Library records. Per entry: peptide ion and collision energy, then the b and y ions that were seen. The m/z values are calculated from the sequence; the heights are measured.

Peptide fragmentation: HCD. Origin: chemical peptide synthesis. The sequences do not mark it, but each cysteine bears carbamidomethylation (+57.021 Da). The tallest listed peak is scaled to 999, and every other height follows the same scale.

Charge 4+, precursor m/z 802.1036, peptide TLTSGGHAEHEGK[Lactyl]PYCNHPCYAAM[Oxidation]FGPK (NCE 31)
147.113 108 y1
215.139 999 b2
244.166 163 y2
301.187 77 y3
316.187 122 b3
374.172 8 b11^3
393.179 44 b12^3
448.255 45 y4
496.233 25 b10^2
589.265 30 b12^2
595.291 23 y5
647.789 15 y11^2
654.321 61 b7
666.328 25 y6
689.323 174 b13^2
725.358 8 b8
737.365 65 y7
769.329 8 b20^3
847.362 3 b22^3
854.400 5 b9
900.428 76 y8
935.065 33 y24^3
988.083 10 b26^3
991.459 8 b10
1043.453 28 y17^2
1060.459 10 y9
1073.474 41 b19^2
1176.503 16 y19^2
1177.523 165 b12
1235.021 78 b21^2
1241.025 13 y20^2
1377.639 64 b13

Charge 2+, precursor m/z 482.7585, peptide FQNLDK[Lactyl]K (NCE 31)
147.113 151 y1
276.134 551 b2
345.195 7 y5^2
347.229 718 y2
390.177 93 b3
409.224 59 y6^2
462.256 329 y3
503.261 23 b4
575.340 218 y4
618.288 13 b5
689.383 999 y5
817.441 107 y6

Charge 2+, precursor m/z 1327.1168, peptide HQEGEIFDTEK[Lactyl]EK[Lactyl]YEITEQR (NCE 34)
175.119 354 y1
266.125 999 b2
303.178 429 y2
395.167 253 b3
432.220 180 y3
533.268 247 y4
581.231 525 b5
646.352 175 y5
694.315 431 b6
775.394 230 y6
841.384 276 b7
938.458 195 y7
956.411 171 b8
1138.574 220 y8
1267.616 249 y9
1697.823 355 y12

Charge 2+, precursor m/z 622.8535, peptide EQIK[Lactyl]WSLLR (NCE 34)
175.119 293 y1
258.108 281 b2
288.203 96 y2
371.193 40 b3
401.287 88 y3
437.761 63 y6^2
488.319 525 y4
494.303 21 y7^2
571.309 11 b4
674.398 999 y5
874.515 712 y6
987.599 563 y7

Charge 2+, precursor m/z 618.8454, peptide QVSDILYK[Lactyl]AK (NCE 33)
147.113 288 y1
228.134 46 b2
315.166 474 b3
430.193 203 b4
543.277 88 b5
694.413 456 y5
807.497 395 y6
922.524 999 y7

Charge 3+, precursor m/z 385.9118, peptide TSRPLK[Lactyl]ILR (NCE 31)
144.605 10 y2^2
175.119 999 y1
189.087 22 b2
201.147 18 y3^2
221.624 4 b4^2
278.166 13 b5^2
288.203 171 y2
345.188 30 b3
378.224 61 b6^2
401.287 203 y3
406.274 18 y6^2
442.241 14 b4
484.324 166 y7^2
527.840 628 y8^2
555.325 64 b5
601.403 123 y4
714.487 5 y5
755.441 17 b6
811.540 50 y6
868.525 3 b7

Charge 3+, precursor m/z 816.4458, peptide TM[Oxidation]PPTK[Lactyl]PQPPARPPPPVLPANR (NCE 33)
175.119 56 y1
229.130 2 y4^2
249.090 144 b2
289.162 3 y2
346.143 8 b3
360.199 2 y3
432.259 17 y8^2
443.196 5 b4
457.252 19 y4
480.785 14 y9^2
529.311 39 y10^2
570.336 6 y5
607.362 3 y11^2
642.880 2 y12^2
669.404 2 y6
691.407 20 y13^2
739.933 185 y14^2
744.360 11 b6
766.457 15 y7
803.962 21 y15^2
852.489 701 y16^2
863.510 21 y8
952.547 82 y17^2
960.562 17 y9
1003.071 122 y18^2
1044.569 4 b19^2
1051.597 328 y19^2
1057.615 135 y10
1100.124 999 y20^2
1390.715 6 b12

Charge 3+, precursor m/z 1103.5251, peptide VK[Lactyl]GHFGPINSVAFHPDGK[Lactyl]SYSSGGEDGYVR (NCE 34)
175.119 159 y1
300.192 177 b2
357.213 114 b3
494.272 999 y4
555.291 69 b10^2
609.299 116 y5
641.341 187 b5
698.362 108 b6
852.385 51 y8
873.384 77 y16^2
908.499 77 b8
939.417 69 y9
941.914 59 y17^2
1015.448 62 y18^2
1022.542 50 b9
1026.449 216 y10
1050.967 61 y19^2
1109.574 54 b10
1189.512 145 y11
1208.642 50 b11
1276.544 178 y12
1279.679 122 b12
1334.617 89 y25^2
1426.748 88 b13
1533.682 275 y14
1563.807 60 b14
1648.708 61 y15
1745.761 462 y16
1882.820 62 y17

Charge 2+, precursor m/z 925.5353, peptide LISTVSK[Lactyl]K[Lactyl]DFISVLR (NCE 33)
175.119 241 y1
227.175 355 b2
288.203 130 y2
314.207 85 b3
387.271 36 y3
401.239 88 b7^2
474.303 306 y4
587.388 102 y5
734.456 280 y6
849.483 364 y7
1049.599 449 y8
1249.715 200 y9
1336.747 999 y10
1435.816 187 y11
1536.863 90 y12
1623.895 256 y13

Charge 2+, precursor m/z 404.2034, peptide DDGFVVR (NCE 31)
175.119 469 y1
231.061 387 b2
260.666 17 y4^2
274.187 324 y2
288.083 248 b3
373.256 765 y3
435.151 31 b4
520.324 161 y4
534.219 9 b5
577.346 999 y5
633.288 4 b6
692.373 72 y6